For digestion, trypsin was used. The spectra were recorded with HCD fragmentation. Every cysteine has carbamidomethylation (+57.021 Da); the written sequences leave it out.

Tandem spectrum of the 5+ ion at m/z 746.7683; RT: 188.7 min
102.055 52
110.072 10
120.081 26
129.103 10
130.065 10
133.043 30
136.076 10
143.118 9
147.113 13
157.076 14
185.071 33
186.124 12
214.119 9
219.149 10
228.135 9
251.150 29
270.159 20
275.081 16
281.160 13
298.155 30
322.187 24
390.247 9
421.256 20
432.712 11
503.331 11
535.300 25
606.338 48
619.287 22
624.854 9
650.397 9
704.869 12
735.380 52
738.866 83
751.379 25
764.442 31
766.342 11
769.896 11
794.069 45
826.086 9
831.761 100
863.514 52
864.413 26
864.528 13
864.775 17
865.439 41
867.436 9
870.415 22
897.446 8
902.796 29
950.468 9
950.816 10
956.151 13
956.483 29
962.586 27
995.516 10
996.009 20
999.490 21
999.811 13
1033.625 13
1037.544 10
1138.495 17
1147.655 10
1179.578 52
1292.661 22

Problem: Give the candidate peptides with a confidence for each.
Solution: LHAVNAEECNVLQGRWLSDECTNAVVNFLSRK 0.99

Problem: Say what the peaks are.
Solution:
| m/z | ion |
|---|---|
| 831.761 | y21+++ |
| 102.055 | immonium E |
| 863.514 | y7 |
| 735.380 | b7 |
| 606.338 | b6 |
| 794.069 | y20+++ |
| 764.442 | y6 |
| 133.043 | immonium C(cam) |
| 902.796 | y23+++ |
| 956.483 | y24+++ isotope |
| 251.150 | b2 |
| 962.586 | y8 |
| 120.081 | immonium F |
| 864.413 | b8 |
| 751.379 | y19+++ |
| 535.300 | b5 |
| 322.187 | b3 |
| 870.415 | y15++ |
| 619.287 | b11++ |
| 996.009 | b17++ |
| 421.256 | b4 |
| 1138.495 | b10 |
| 864.775 | y22+++ |
| 275.081 | internal CN |
| 956.151 | y24+++ |
| 1033.625 | y9 |
| 147.113 | y1 |
| 704.869 | y12++ |
| 186.124 | internal VN-CO |
| 432.712 | b8++ |
| 503.331 | y4 |
| 129.103 | y1-H2O |
| 110.072 | immonium H |
| 1147.655 | y10 |
| 390.247 | y3 |
| 214.119 | internal VN |
| 624.854 | y11++ |
| 650.397 | y5 |

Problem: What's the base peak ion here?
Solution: The identity of the m/z 831.761 peak is y21+++: the last 21 residues (LQGRWLSDECTNAVVNFLSRK), charge 3+.